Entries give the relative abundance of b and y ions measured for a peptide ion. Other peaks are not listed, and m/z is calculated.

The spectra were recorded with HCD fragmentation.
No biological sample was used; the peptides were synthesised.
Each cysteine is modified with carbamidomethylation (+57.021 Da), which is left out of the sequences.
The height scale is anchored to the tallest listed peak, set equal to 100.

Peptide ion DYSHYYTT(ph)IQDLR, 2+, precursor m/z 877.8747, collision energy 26
-----
m=175.119 h=13.00 "y1"
m=288.203 h=60.01 "y2"
m=403.230 h=8.00 "y3"
m=503.188 h=40.99 "b4"
m=531.289 h=30.00 "y4"
m=644.373 h=20.00 "y5"
m=666.252 h=46.00 "b5"
m=695.314 h=16.00 "y10++"
m=738.830 h=23.00 "y11++"
m=820.361 h=100.00 "y12++"
m=926.434 h=9.00 "y7"
m=930.363 h=9.00 "b7"
m=1089.498 h=26.00 "y8"
m=1252.561 h=31.01 "y9"
m=1467.546 h=10.00 "b11"
-----

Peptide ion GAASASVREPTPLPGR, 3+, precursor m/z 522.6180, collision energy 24
-----
m=129.066 h=15.00 "b2"
m=200.103 h=16.00 "b3"
m=270.169 h=22.00 "y5++"
m=287.135 h=10.00 "b4"
m=329.193 h=9.00 "y3"
m=358.172 h=6.00 "b5"
m=369.219 h=3.00 "y7++"
m=415.212 h=2.00 "b9++"
m=442.277 h=2.00 "y4"
m=445.204 h=2.00 "b6"
m=511.791 h=12.00 "y9++"
m=514.262 h=10.00 "b11++"
m=539.330 h=37.01 "y5"
m=561.325 h=18.01 "y10++"
m=604.841 h=81.01 "y11++"
m=640.359 h=74.02 "y12++"
m=683.875 h=100.00 "y13++"
m=719.394 h=52.98 "y14++"
m=737.430 h=4.00 "y7"
m=829.416 h=5.00 "b9"
m=1027.517 h=9.00 "b11"
-----

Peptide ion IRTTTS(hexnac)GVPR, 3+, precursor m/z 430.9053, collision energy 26
-----
m=175.119 h=25.00 "y1"
m=270.192 h=29.00 "b2"
m=272.172 h=100.00 "y2"
m=428.262 h=91.99 "y4"
m=718.373 h=18.99 "y5"
m=819.421 h=24.00 "y6"
-----

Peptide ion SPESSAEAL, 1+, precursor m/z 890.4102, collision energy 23
-----
m=314.135 h=8.00 "b3"
m=401.167 h=9.00 "b4"
m=488.199 h=11.00 "b5"
m=490.251 h=3.00 "y5"
m=559.236 h=22.00 "b6"
m=577.283 h=8.00 "y6"
m=688.278 h=75.98 "b7"
m=706.325 h=2.00 "y7"
m=759.316 h=100.00 "b8"
m=803.378 h=3.00 "y8"
-----

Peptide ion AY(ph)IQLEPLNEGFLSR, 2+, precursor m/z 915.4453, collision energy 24
-----
m=175.119 h=2.00 "y1"
m=262.151 h=4.00 "y2"
m=315.074 h=14.00 "b2"
m=375.235 h=3.00 "y3"
m=428.158 h=17.00 "b3"
m=556.217 h=24.00 "b4"
m=579.325 h=5.00 "y5"
m=669.301 h=25.00 "b5"
m=701.870 h=2.00 "y12++"
m=708.367 h=3.00 "y6"
m=758.412 h=7.00 "y13++"
m=798.343 h=35.01 "b6"
m=822.410 h=6.00 "y7"
m=1032.547 h=100.00 "y9"
m=1161.590 h=40.99 "y10"
m=1251.566 h=2.00 "b10"
m=1274.674 h=20.00 "y11"
m=1402.733 h=8.00 "y12"
m=1455.656 h=1.00 "b12"
-----

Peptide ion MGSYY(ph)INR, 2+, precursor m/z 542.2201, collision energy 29
-----
m=175.119 h=15.00 "y1"
m=189.069 h=23.00 "b2"
m=276.101 h=14.00 "b3"
m=289.162 h=10.00 "y2"
m=402.246 h=18.99 "y3"
m=404.673 h=20.00 "y5++"
m=448.189 h=24.00 "y6++"
m=476.700 h=7.00 "y7++"
m=645.276 h=54.98 "y4"
m=682.194 h=1.00 "b5"
m=808.339 h=37.99 "y5"
m=895.371 h=40.99 "y6"
m=952.392 h=100.00 "y7"
-----

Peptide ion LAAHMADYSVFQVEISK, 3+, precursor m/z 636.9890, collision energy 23
-----
m=147.113 h=5.00 "y1"
m=234.145 h=11.00 "y2"
m=347.229 h=9.00 "y3"
m=352.203 h=3.00 "y6++"
m=425.737 h=48.00 "y7++"
m=437.200 h=4.00 "b8++"
m=475.271 h=8.00 "y8++"
m=476.271 h=15.00 "y4"
m=480.716 h=11.00 "b9++"
m=530.250 h=8.00 "b10++"
m=575.340 h=35.01 "y5"
m=595.302 h=4.00 "b6"
m=603.784 h=6.00 "b11++"
m=667.814 h=8.00 "b12++"
m=703.398 h=43.99 "y6"
m=710.329 h=8.00 "b7"
m=717.348 h=3.00 "b13++"
m=781.869 h=4.00 "b14++"
m=850.467 h=100.00 "y7"
m=873.392 h=14.00 "b8"
m=881.927 h=1.00 "b16++"
m=949.535 h=12.00 "y8"
m=960.424 h=31.01 "b9"
m=1036.567 h=4.00 "y9"
m=1059.493 h=25.00 "b10"
m=1206.561 h=4.00 "b11"
-----

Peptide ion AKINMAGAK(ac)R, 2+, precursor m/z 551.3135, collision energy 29
-----
m=175.119 h=8.00 "y1"
m=200.139 h=50.98 "b2"
m=313.223 h=21.00 "b3"
m=345.224 h=3.00 "y2"
m=416.262 h=3.00 "y3"
m=427.266 h=3.00 "b4"
m=451.747 h=2.00 "y8++"
m=473.283 h=38.99 "y4"
m=515.795 h=26.00 "y9++"
m=544.320 h=54.98 "y5"
m=558.307 h=7.00 "b5"
m=629.344 h=3.00 "b6"
m=675.361 h=37.01 "y6"
m=789.404 h=95.02 "y7"
m=902.488 h=100.00 "y8"
-----

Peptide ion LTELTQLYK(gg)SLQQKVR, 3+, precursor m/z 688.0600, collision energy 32
-----
m=175.119 h=29.00 "y1"
m=215.139 h=58.98 "b2"
m=274.187 h=8.00 "y2"
m=344.182 h=26.00 "b3"
m=402.282 h=11.00 "y3"
m=429.761 h=5.00 "y7++"
m=457.266 h=11.00 "b4"
m=530.341 h=18.01 "y4"
m=550.830 h=21.00 "y8++"
m=558.313 h=3.00 "b5"
m=632.362 h=56.01 "y9++"
m=658.399 h=32.01 "y5"
m=686.372 h=5.00 "b6"
m=688.904 h=50.00 "y10++"
m=752.933 h=29.00 "y11++"
m=771.484 h=20.00 "y6"
m=803.457 h=100.00 "y12++"
m=858.516 h=66.02 "y7"
m=859.999 h=62.99 "y13++"
m=924.521 h=68.02 "y14++"
m=944.531 h=6.00 "b15++"
m=962.519 h=17.00 "b8"
m=975.044 h=50.98 "y15++"
m=1100.653 h=34.01 "y8"
m=1263.717 h=47.00 "y9"
m=1376.801 h=14.00 "y10"
m=1504.859 h=5.00 "y11"
-----

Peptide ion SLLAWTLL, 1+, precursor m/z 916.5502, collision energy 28
-----
m=201.123 h=24.00 "b2"
m=245.186 h=23.00 "y2"
m=314.207 h=87.01 "b3"
m=346.234 h=11.00 "y3"
m=385.245 h=100.00 "b4"
m=532.313 h=27.00 "y4"
m=571.324 h=38.99 "b5"
m=603.350 h=2.00 "y5"
m=672.372 h=49.00 "b6"
m=716.434 h=3.00 "y6"
m=785.456 h=24.00 "b7"
-----